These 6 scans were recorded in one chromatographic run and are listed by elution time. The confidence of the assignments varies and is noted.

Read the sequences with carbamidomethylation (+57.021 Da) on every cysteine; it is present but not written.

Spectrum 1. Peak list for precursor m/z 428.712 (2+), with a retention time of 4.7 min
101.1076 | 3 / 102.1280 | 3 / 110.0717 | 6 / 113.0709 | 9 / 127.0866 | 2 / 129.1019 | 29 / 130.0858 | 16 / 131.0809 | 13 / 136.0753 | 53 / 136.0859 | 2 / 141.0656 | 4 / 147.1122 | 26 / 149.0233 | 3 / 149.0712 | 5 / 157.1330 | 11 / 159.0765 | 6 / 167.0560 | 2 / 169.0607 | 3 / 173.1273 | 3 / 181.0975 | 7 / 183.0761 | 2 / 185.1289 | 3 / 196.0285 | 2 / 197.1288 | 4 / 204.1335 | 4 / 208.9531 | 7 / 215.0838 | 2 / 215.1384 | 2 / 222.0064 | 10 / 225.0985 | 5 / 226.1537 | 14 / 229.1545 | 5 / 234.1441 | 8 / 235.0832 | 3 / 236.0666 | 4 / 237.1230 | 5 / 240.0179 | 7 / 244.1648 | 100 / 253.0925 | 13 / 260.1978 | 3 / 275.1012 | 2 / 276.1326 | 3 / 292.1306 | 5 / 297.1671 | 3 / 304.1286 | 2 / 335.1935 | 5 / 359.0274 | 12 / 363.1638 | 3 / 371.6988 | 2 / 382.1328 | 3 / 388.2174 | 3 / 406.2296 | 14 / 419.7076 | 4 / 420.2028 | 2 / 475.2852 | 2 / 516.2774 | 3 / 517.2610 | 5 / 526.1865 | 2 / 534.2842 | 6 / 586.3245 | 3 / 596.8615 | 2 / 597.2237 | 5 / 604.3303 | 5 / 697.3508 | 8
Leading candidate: GTYQATSK selected as M+1 - 99%
Source protein: Rdi1 protein (DASC09_060240, A0AAV5QVQ5)
Ion assignments:
101.1076 | 3 [K immonium] / 102.1280 | 3 [unknown] / 110.0717 | 6 [unknown] / 113.0709 | 9 [unknown] / 127.0866 | 2 [unknown] / 129.1019 | 29 [y1-H2O] / 130.0858 | 16 [y1-NH3] / 131.0809 | 13 [a2] / 136.0753 | 53 [Y immonium] / 136.0859 | 2 [unknown] / 141.0656 | 4 [b2-H2O] / 147.1122 | 26 [y1] / 149.0233 | 3 [unknown] / 149.0712 | 5 [unknown] / 157.1330 | 11 [unknown] / 159.0765 | 6 [b2] / 167.0560 | 2 [unknown] / 169.0607 | 3 [unknown] / 173.1273 | 3 [unknown] / 181.0975 | 7 [unknown] / 183.0761 | 2 [unknown] / 185.1289 | 3 [unknown] / 196.0285 | 2 [unknown] / 197.1288 | 4 [unknown] / 204.1335 | 4 [unknown] / 208.9531 | 7 [unknown] / 215.0838 | 2 [unknown] / 215.1384 | 2 [unknown] / 222.0064 | 10 [unknown] / 225.0985 | 5 [unknown] / 226.1537 | 14 [unknown] / 229.1545 | 5 [unknown] / 234.1441 | 8 [y2] / 235.0832 | 3 [unknown] / 236.0666 | 4 [unknown] / 237.1230 | 5 [unknown] / 240.0179 | 7 [unknown] / 244.1648 | 100 [unknown] / 253.0925 | 13 [unknown] / 260.1978 | 3 [unknown] / 275.1012 | 2 [unknown] / 276.1326 | 3 [unknown] / 292.1306 | 5 [unknown] / 297.1671 | 3 [unknown] / 304.1286 | 2 [b3-H2O] / 335.1935 | 5 [y3] / 359.0274 | 12 [unknown] / 363.1638 | 3 [internal YQA] / 371.6988 | 2 [unknown] / 382.1328 | 3 [unknown] / 388.2174 | 3 [y4-H2O] / 406.2296 | 14 [y4] / 419.7076 | 4 [unknown] / 420.2028 | 2 [unknown] / 475.2852 | 2 [unknown] / 516.2774 | 3 [y5-H2O] / 517.2610 | 5 [y5-NH3] / 526.1865 | 2 [unknown] / 534.2842 | 6 [y5] / 586.3245 | 3 [unknown] / 596.8615 | 2 [unknown] / 597.2237 | 5 [unknown] / 604.3303 | 5 [unknown] / 697.3508 | 8 [y6]

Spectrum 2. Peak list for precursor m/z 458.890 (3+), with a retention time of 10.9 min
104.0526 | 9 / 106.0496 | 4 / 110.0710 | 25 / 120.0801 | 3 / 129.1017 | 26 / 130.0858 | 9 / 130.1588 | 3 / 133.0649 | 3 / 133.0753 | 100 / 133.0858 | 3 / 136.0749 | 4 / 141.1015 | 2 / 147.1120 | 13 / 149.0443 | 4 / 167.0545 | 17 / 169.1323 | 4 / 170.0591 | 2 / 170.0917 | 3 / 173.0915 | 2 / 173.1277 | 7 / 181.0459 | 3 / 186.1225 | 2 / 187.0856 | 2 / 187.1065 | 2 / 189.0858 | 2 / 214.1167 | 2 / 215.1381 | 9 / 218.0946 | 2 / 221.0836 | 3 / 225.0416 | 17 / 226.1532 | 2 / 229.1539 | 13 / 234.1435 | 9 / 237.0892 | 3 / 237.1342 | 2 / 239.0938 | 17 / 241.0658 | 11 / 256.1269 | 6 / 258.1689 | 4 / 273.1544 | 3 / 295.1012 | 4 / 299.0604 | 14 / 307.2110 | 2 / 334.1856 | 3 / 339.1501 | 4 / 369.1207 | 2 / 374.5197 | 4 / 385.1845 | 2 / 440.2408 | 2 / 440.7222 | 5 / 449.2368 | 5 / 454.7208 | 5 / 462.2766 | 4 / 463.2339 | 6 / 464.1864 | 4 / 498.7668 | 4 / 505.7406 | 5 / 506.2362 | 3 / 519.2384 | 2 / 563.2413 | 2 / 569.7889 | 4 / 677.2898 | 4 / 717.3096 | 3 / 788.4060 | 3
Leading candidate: KPVHPNDHVNMS - 80%
Ion assignments:
104.0526 | 9 [M immonium] / 106.0496 | 4 [y1] / 110.0710 | 25 [H immonium] / 120.0801 | 3 [unknown] / 129.1017 | 26 [unknown] / 130.0858 | 9 [unknown] / 130.1588 | 3 [unknown] / 133.0649 | 3 [unknown] / 133.0753 | 100 [unknown] / 133.0858 | 3 [unknown] / 136.0749 | 4 [unknown] / 141.1015 | 2 [unknown] / 147.1120 | 13 [unknown] / 149.0443 | 4 [unknown] / 167.0545 | 17 [unknown] / 169.1323 | 4 [unknown] / 170.0591 | 2 [unknown] / 170.0917 | 3 [unknown] / 173.0915 | 2 [unknown] / 173.1277 | 7 [unknown] / 181.0459 | 3 [unknown] / 186.1225 | 2 [unknown] / 187.0856 | 2 [unknown] / 187.1065 | 2 [unknown] / 189.0858 | 2 [unknown] / 214.1167 | 2 [unknown] / 215.1381 | 9 [unknown] / 218.0946 | 2 [unknown] / 221.0836 | 3 [unknown] / 225.0416 | 17 [unknown] / 226.1532 | 2 [b2] / 229.1539 | 13 [unknown] / 234.1435 | 9 [unknown] / 237.0892 | 3 [y2] / 237.1342 | 2 [unknown] / 239.0938 | 17 [unknown] / 241.0658 | 11 [unknown] / 256.1269 | 6 [unknown] / 258.1689 | 4 [unknown] / 273.1544 | 3 [unknown] / 295.1012 | 4 [unknown] / 299.0604 | 14 [unknown] / 307.2110 | 2 [b3-H2O] / 334.1856 | 3 [unknown] / 339.1501 | 4 [unknown] / 369.1207 | 2 [unknown] / 374.5197 | 4 [unknown] / 385.1845 | 2 [unknown] / 440.2408 | 2 [unknown] / 440.7222 | 5 [unknown] / 449.2368 | 5 [unknown] / 454.7208 | 5 [b8-NH3++] / 462.2766 | 4 [b4] / 463.2339 | 6 [b8++] / 464.1864 | 4 [unknown] / 498.7668 | 4 [unknown] / 505.7406 | 5 [unknown] / 506.2362 | 3 [unknown] / 519.2384 | 2 [unknown] / 563.2413 | 2 [unknown] / 569.7889 | 4 [b10++] / 677.2898 | 4 [unknown] / 717.3096 | 3 [unknown] / 788.4060 | 3 [b7]

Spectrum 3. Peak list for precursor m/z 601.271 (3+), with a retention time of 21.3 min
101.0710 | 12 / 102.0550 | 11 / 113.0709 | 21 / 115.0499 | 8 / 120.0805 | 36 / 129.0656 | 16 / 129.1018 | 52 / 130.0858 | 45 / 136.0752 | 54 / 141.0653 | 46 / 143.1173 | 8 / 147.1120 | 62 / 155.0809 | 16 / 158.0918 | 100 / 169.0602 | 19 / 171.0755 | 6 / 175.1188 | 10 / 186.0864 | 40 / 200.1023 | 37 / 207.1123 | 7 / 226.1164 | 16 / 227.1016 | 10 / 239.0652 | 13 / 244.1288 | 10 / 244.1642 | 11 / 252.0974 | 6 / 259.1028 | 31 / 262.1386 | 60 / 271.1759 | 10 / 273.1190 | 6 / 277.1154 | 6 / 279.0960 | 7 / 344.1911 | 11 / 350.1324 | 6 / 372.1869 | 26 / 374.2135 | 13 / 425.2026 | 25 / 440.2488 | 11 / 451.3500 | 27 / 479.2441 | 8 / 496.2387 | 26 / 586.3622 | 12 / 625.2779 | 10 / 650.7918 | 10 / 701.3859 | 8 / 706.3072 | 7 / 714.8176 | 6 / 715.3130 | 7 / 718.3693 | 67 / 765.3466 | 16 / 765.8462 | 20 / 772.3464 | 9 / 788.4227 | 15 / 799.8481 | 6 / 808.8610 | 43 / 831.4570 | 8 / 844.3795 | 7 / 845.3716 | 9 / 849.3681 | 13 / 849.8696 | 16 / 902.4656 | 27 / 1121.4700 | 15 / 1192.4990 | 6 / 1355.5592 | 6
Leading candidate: NASTQERND[Methyl]FEAYDK - 40%; NASTQER[Methyl]NDFEAYDK - 30%; NASTQE[Methyl]RNDFEAYDK - 20%
Source protein: Phosphomannomutase (DASC09_009370, A0AAV5QFT5)
Ion assignments (top candidate):
101.0710 | 12 [Q immonium] / 102.0550 | 11 [E immonium] / 113.0709 | 21 [unknown] / 115.0499 | 8 [unknown] / 120.0805 | 36 [F immonium] / 129.0656 | 16 [unknown] / 129.1018 | 52 [y1-H2O] / 130.0858 | 45 [y1-NH3] / 136.0752 | 54 [Y immonium] / 141.0653 | 46 [unknown] / 143.1173 | 8 [unknown] / 147.1120 | 62 [y1] / 155.0809 | 16 [unknown] / 158.0918 | 100 [a2] / 169.0602 | 19 [b2-NH3] / 171.0755 | 6 [unknown] / 175.1188 | 10 [unknown] / 186.0864 | 40 [b2] / 200.1023 | 37 [unknown] / 207.1123 | 7 [unknown] / 226.1164 | 16 [unknown] / 227.1016 | 10 [unknown] / 239.0652 | 13 [unknown] / 244.1288 | 10 [y2-H2O] / 244.1642 | 11 [unknown] / 252.0974 | 6 [unknown] / 259.1028 | 31 [unknown] / 262.1386 | 60 [y2] / 271.1759 | 10 [unknown] / 273.1190 | 6 [b3] / 277.1154 | 6 [internal D[Methyl]F] / 279.0960 | 7 [internal YD] / 344.1911 | 11 [unknown] / 350.1324 | 6 [internal AYD] / 372.1869 | 26 [unknown] / 374.2135 | 13 [unknown] / 425.2026 | 25 [y3] / 440.2488 | 11 [unknown] / 451.3500 | 27 [unknown] / 479.2441 | 8 [unknown] / 496.2387 | 26 [y4] / 586.3622 | 12 [unknown] / 625.2779 | 10 [y5] / 650.7918 | 10 [y10++] / 701.3859 | 8 [unknown] / 706.3072 | 7 [y11-NH3++] / 714.8176 | 6 [y11++] / 715.3130 | 7 [y11++ 13C] / 718.3693 | 67 [unknown] / 765.3466 | 16 [y12++] / 765.8462 | 20 [y12++ 13C] / 772.3464 | 9 [y6] / 788.4227 | 15 [unknown] / 799.8481 | 6 [y13-H2O++] / 808.8610 | 43 [y13++] / 831.4570 | 8 [unknown] / 844.3795 | 7 [y14++] / 845.3716 | 9 [unknown] / 849.3681 | 13 [unknown] / 849.8696 | 16 [unknown] / 902.4656 | 27 [unknown] / 1121.4700 | 15 [unknown] / 1192.4990 | 6 [unknown] / 1355.5592 | 6 [unknown]

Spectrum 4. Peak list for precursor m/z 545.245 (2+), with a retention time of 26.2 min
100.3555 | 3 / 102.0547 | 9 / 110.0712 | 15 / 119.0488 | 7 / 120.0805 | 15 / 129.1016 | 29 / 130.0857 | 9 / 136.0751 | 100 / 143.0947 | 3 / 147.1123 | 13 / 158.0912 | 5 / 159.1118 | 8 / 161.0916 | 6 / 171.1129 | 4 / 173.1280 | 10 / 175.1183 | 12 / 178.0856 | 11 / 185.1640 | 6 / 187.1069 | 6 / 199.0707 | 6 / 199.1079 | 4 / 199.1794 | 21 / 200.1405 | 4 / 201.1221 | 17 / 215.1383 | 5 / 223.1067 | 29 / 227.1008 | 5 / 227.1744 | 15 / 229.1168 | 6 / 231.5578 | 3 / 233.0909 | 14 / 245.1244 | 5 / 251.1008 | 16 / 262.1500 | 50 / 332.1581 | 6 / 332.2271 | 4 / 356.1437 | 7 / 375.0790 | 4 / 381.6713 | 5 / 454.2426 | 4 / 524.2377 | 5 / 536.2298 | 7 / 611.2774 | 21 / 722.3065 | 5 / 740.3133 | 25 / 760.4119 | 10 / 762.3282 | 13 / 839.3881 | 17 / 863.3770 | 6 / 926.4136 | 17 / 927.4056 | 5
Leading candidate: unidentified

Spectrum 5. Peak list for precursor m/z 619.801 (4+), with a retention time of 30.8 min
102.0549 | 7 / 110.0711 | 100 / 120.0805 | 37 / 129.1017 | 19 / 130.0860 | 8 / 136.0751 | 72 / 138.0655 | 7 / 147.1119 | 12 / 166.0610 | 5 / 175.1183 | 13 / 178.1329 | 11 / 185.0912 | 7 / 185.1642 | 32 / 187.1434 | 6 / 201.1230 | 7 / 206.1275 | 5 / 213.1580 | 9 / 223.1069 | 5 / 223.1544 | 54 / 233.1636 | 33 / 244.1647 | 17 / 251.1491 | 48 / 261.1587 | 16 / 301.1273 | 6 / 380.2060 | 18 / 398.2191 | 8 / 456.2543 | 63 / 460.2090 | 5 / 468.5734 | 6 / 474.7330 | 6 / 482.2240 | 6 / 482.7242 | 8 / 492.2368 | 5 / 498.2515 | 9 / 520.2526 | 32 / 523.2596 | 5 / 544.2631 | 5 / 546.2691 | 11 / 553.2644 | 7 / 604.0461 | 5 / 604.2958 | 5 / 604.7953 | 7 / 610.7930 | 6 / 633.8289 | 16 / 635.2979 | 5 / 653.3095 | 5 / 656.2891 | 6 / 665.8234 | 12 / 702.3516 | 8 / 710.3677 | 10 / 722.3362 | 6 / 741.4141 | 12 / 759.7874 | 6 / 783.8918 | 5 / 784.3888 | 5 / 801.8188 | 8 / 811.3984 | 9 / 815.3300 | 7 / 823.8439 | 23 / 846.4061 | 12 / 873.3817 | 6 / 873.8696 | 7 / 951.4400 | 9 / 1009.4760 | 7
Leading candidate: HLFLYGDFH[Oxidation]GNRSPIADPTM[Oxidation]R - 30%; HLFLYGDFH[Oxidation]GNRSPIADP[Oxidation]TMR - 5%
Ion assignments (top candidate):
102.0549 | 7 [unknown] / 110.0711 | 100 [H immonium] / 120.0805 | 37 [F immonium] / 129.1017 | 19 [unknown] / 130.0860 | 8 [unknown] / 136.0751 | 72 [Y immonium] / 138.0655 | 7 [unknown] / 147.1119 | 12 [unknown] / 166.0610 | 5 [unknown] / 175.1183 | 13 [y1] / 178.1329 | 11 [unknown] / 185.0912 | 7 [internal SP] / 185.1642 | 32 [unknown] / 187.1434 | 6 [unknown] / 201.1230 | 7 [unknown] / 206.1275 | 5 [unknown] / 213.1580 | 9 [unknown] / 223.1069 | 5 [unknown] / 223.1544 | 54 [a2] / 233.1636 | 33 [internal LF-CO] / 244.1647 | 17 [unknown] / 251.1491 | 48 [b2] / 261.1587 | 16 [internal LF] / 301.1273 | 6 [internal FH[Oxidation]] / 380.2060 | 18 [b3-H2O] / 398.2191 | 8 [b3] / 456.2543 | 63 [y4-CH4SO] / 460.2090 | 5 [unknown] / 468.5734 | 6 [unknown] / 474.7330 | 6 [unknown] / 482.2240 | 6 [unknown] / 482.7242 | 8 [unknown] / 492.2368 | 5 [unknown] / 498.2515 | 9 [unknown] / 520.2526 | 32 [y4] / 523.2596 | 5 [unknown] / 544.2631 | 5 [y14+++] / 546.2691 | 11 [unknown] / 553.2644 | 7 [b14+++] / 604.0461 | 5 [unknown] / 604.2958 | 5 [unknown] / 604.7953 | 7 [unknown] / 610.7930 | 6 [unknown] / 633.8289 | 16 [y12-CH4SO++] / 635.2979 | 5 [unknown] / 653.3095 | 5 [unknown] / 656.2891 | 6 [unknown] / 665.8234 | 12 [y12++] / 702.3516 | 8 [unknown] / 710.3677 | 10 [unknown] / 722.3362 | 6 [unknown] / 741.4141 | 12 [unknown] / 759.7874 | 6 [unknown] / 783.8918 | 5 [unknown] / 784.3888 | 5 [unknown] / 801.8188 | 8 [unknown] / 811.3984 | 9 [unknown] / 815.3300 | 7 [unknown] / 823.8439 | 23 [unknown] / 846.4061 | 12 [b7] / 873.3817 | 6 [unknown] / 873.8696 | 7 [unknown] / 951.4400 | 9 [unknown] / 1009.4760 | 7 [unknown]

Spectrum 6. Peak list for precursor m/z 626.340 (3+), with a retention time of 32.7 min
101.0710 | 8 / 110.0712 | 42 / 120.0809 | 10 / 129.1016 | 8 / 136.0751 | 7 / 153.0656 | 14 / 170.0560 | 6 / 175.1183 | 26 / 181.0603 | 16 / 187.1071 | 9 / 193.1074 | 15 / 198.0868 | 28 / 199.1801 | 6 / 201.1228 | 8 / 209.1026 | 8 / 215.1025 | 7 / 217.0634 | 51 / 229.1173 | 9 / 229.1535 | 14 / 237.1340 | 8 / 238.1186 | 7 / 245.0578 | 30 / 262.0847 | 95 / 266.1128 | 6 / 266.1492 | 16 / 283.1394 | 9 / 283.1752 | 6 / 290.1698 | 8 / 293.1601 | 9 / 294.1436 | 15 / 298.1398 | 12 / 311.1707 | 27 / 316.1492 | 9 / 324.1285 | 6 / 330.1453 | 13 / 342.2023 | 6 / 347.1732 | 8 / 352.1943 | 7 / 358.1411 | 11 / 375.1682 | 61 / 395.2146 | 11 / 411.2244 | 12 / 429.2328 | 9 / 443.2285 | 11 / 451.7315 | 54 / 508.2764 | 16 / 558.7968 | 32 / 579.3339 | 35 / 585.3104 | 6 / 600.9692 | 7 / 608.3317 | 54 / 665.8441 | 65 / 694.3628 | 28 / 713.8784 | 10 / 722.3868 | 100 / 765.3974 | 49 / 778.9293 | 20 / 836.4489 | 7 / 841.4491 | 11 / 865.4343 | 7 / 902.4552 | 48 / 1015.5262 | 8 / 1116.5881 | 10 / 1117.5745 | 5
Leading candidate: none found

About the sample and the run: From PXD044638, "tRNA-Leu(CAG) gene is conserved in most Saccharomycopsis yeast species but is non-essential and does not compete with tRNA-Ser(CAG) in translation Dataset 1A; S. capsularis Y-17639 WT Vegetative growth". The sample was taken from Saccharomycopsis capsularis. The study tests whether the conserved tRNA-Leu(CAG) gene in Saccharomycopsis yeasts leads to leucine translation of CUG codons, which are normally read as serine. This dataset holds proteomics of wild-type S. capsularis grown vegetatively on YPD agar, measured as whole cell lysates or pseudo-fractions. The sample: strain: NRRL Y-17639; genotype: wild type; material: cells; medium: YPD agar; time: vegetative growth, 3 days. Digested with trypsin. Fragmentation was carried out by HCD, with Q Exactive as the instrument.